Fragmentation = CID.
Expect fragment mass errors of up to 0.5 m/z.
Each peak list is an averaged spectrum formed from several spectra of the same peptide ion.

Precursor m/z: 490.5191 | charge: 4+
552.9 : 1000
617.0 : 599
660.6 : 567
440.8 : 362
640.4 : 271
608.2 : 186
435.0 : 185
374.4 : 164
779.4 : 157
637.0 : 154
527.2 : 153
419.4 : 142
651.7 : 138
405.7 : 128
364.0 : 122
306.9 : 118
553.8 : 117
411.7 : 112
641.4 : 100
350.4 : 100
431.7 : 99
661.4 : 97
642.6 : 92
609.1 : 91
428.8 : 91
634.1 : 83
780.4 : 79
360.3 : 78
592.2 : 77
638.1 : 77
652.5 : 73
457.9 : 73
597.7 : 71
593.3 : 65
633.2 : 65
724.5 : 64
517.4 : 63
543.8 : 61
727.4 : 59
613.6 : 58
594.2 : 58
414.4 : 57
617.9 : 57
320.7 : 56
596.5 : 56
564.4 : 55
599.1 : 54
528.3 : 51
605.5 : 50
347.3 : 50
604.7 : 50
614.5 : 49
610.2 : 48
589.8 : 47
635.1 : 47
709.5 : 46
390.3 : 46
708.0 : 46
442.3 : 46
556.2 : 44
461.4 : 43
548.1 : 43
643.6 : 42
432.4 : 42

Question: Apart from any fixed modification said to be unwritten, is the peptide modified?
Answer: No reportable modification.

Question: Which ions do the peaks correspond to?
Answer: 374.4: y6++, 411.7: y10+++, 431.7: y7++, 440.8: y11+++, 517.4: y4, 527.2: b4, 528.3: b4 isotope, 552.9: y9++, 617.0: y10++, 640.4: b5, 641.4: b5 isotope, 660.6: y11++, 727.4: b6

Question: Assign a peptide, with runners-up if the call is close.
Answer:
- LHYLLSQELDTETIRK: 99%

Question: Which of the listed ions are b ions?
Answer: b4, b5 and b6.

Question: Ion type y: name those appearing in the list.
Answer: y4, y6, y7, y9, y10 and y11.